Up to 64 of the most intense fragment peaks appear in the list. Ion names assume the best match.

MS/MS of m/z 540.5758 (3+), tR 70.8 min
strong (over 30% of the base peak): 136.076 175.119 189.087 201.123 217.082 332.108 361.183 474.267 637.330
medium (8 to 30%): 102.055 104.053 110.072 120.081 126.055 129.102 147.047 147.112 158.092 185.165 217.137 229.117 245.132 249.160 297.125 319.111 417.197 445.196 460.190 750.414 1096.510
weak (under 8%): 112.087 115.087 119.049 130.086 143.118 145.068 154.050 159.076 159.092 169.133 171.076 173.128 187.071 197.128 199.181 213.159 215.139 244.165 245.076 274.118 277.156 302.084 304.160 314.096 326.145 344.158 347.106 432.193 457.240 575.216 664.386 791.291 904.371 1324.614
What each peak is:
147.112 → y1
244.165 → y2
217.082 → b2
332.108 → b3
129.102 → y1-H2O
130.086 → y1-NH3
314.096 → b3-H2O
189.087 → a2
102.055 → imm. E
120.081 → imm. F
Suggested sequence: TDDEDFVPSDASPPK [90%]
Modifications: none
Molecular formula: C69H102N16O29
Mass error: +3.5 ppm
Explained intensity: 23%
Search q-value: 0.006
Organism: Homo sapiens
Stretches of unproven order: T1-D2, E4-P13

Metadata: Species sampled: Homo sapiens. Digested with trypsin. Which instrument and fragmentation? Q Exactive and HCD.